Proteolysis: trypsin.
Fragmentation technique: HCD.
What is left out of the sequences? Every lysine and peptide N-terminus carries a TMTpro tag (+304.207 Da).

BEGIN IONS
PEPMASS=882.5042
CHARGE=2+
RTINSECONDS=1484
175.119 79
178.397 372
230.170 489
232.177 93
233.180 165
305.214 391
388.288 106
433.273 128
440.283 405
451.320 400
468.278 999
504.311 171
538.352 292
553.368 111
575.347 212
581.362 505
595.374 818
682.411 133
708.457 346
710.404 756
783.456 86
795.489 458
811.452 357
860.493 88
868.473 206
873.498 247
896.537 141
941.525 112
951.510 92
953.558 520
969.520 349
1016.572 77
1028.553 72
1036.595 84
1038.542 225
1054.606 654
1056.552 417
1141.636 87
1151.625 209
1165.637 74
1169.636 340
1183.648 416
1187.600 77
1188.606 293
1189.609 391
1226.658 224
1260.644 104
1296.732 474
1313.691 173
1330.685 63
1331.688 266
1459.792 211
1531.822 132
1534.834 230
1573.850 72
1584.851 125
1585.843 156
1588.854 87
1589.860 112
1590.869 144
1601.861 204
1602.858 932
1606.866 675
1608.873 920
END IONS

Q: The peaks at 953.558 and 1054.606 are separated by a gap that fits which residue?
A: Gap of 101.048 observed, consistent with residue mass 101.048 for threonine (T).

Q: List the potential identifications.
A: {"YLETGTSLGSK": "firm"}

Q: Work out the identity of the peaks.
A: 305.214 = whole tag | 440.283 = a1 | 451.320 = y1 | 468.278 = b1 | 538.352 = y2 | 553.368 = a2 | 581.362 = b2 | 595.374 = y3 | 682.411 = a3 | 708.457 = y4 | 710.404 = b3 | 783.456 = a4 | 795.489 = y5 | 811.452 = b4 | 868.473 = b5 | 873.498 = parent-H2O^2 | 896.537 = y6 | 941.525 = a6 | 951.510 = b6-H2O | 953.558 = y7 | 969.520 = b6 | 1028.553 = a7 | 1036.595 = y8-H2O | 1038.542 = b7-H2O | 1054.606 = y8 | 1056.552 = b7 | 1141.636 = a8 | 1151.625 = b8-H2O | 1165.637 = y9-H2O | 1169.636 = b8 | 1183.648 = y9 | 1226.658 = b9 | 1296.732 = y10 | 1313.691 = b10

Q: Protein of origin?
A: Protein FYV6 (FYV6, P53913), residues 135 to 145.

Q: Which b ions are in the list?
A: b1, b2, b3, b4, b5, b6, b7, b8, b9 and b10.

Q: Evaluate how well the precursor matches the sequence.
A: Calculated m/z 882.5054 implies an error of -1.3 ppm.